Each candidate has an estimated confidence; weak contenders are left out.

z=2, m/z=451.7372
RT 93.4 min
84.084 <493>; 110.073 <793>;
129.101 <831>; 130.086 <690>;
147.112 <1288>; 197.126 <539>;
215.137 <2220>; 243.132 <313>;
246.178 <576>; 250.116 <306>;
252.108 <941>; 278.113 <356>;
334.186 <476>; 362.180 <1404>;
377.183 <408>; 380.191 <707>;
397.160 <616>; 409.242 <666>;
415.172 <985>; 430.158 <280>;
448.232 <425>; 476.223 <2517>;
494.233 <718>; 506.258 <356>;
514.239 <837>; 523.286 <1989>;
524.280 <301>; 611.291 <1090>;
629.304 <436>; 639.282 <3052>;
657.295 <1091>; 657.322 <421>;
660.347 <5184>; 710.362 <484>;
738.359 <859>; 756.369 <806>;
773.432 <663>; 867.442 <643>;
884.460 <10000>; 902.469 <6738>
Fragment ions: 147.112 [y1], 246.178 [y2], 409.242 [y3], 523.286 [y4], 660.347 [y5], 773.432 [y6], 243.132 [b2], 380.191 [b3], 494.233 [b4], 657.295 [b5], 756.369 [b6], 129.101 [y1-H2O], 130.086 [y1-NH3], 506.258 [y4-NH3], 362.180 [b3-H2O], 476.223 [b4-H2O], 639.282 [b5-H2O], 738.359 [b6-H2O], 215.137 [a2], 629.304 [a5], 902.469 [parent], 250.116 [internal-NY-CO], 252.108 [internal-HN], 278.113 [internal-NY], 377.183 [internal-NYV], 415.172 [internal-HNY], 514.239 [internal-HNYV], 110.073 [imm H]
Candidate sequences: {"ELHNYVK": 0.99}
Precursor mass error: -6.6 ppm
Intensity explained: 71%
Backbone bonds with an ion: 6 of 6
From protein: Thioredoxin fold domain-containing protein (F7218_06865, A0A0L0PRJ9)
Organism: Helicobacter pylori
Residues whose order the peaks leave open: none

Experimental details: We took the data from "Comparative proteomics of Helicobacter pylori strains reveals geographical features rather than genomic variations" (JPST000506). Sample details: organism: Helicobacter pylori. Proteins were proteolysed with trypsin.